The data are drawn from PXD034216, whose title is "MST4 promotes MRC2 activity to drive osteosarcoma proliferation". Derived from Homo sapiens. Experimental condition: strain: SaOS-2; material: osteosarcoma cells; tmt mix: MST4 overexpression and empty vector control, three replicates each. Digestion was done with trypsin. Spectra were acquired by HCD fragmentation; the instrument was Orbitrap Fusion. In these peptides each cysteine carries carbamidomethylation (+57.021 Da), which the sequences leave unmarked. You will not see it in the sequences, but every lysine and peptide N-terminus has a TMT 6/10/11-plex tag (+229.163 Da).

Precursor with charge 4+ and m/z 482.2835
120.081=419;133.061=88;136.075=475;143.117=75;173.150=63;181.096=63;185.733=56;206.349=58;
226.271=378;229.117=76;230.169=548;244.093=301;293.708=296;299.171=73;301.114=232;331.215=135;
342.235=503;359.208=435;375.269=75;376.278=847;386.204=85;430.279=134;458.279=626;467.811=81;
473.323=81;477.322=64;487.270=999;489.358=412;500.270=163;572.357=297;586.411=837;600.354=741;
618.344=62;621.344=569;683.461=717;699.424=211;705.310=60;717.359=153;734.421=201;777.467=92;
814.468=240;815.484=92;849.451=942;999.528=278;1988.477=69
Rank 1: EQLVDQGIMPPLK
Chance of being right: 99%
Formula: C81[13C]8H150N18[15N]2O24S; Cleavages seen: 9 of 12; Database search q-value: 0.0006; Source protein: Myocardin-related transcription factor B (MRTFB, Q9ULH7); Taxon: Homo sapiens; Precursor neutral mass: 1925.105 Da; Residues the ladder does not order: D5-G7, I8-M9
Ion assignments:
120.081=419 = ?;133.061=88 = ?;136.075=475 = ?;143.117=75 = ?;173.150=63 = ?;181.096=63 = ?;185.733=56 = ?;206.349=58 = ?;
226.271=378 = ?;229.117=76 = ?;230.169=548 = whole tag;244.093=301 = DQ internal;293.708=296 = y3^2;299.171=73 = QGI internal;301.114=232 = DQG internal;331.215=135 = a1;
342.235=503 = y4^2;359.208=435 = b1;375.269=75 = ?;376.278=847 = y1;386.204=85 = ?;430.279=134 = ?;458.279=626 = ?;467.811=81 = ?;
473.323=81 = ?;477.322=64 = ?;487.270=999 = b2;489.358=412 = y2;500.270=163 = ?;572.357=297 = a3;586.411=837 = y3;600.354=741 = b3;
618.344=62 = ?;621.344=569 = ?;683.461=717 = y4;699.424=211 = b4;705.310=60 = ?;717.359=153 = ?;734.421=201 = ?;777.467=92 = ?;
814.468=240 = ?;815.484=92 = ?;849.451=942 = ?;999.528=278 = b7;1988.477=69 = ?